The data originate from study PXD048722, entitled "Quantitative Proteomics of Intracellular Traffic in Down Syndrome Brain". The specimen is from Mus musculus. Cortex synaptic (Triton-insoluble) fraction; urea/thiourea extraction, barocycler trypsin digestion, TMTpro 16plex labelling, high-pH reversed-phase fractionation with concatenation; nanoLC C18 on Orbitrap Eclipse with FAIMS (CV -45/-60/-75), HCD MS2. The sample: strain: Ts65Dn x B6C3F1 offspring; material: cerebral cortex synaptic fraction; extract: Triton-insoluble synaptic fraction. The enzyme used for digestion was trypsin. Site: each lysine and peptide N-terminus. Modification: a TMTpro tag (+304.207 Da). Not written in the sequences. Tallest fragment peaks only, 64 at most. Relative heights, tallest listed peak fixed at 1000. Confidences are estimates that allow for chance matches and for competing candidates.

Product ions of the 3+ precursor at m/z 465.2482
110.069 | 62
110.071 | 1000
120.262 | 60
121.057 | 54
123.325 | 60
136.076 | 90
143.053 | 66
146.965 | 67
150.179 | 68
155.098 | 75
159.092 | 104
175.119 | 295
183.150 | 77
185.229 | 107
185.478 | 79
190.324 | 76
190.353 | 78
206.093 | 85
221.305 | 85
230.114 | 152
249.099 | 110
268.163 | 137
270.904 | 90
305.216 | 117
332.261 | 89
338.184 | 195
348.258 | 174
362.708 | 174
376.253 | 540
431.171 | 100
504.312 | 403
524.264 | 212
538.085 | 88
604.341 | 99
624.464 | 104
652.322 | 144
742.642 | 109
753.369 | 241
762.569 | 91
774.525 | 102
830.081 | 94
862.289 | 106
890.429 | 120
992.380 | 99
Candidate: AQHTQWYR (confidence 99%)
Modified residues: only the fixed ones; Error: +0.3 ppm; Explained intensity: 61%; From protein: Rab11 family-interacting protein 5 (Rab11fip5, Q8R361); Residues: 140-147; Taxon: Mus musculus; Order not fixed by the main ion series: none
Peaks accounted for:
175.12 → y1
338.18 → y2
524.26 → y3
652.32 → y4
753.37 → y5
890.43 → y6
376.25 → b1
504.31 → b2
362.71 → b4-H2O++
348.26 → a1
230.11 → int(TQ)
110.07 → immonium H
136.08 → immonium Y
159.09 → immonium W
305.22 → cleaved tag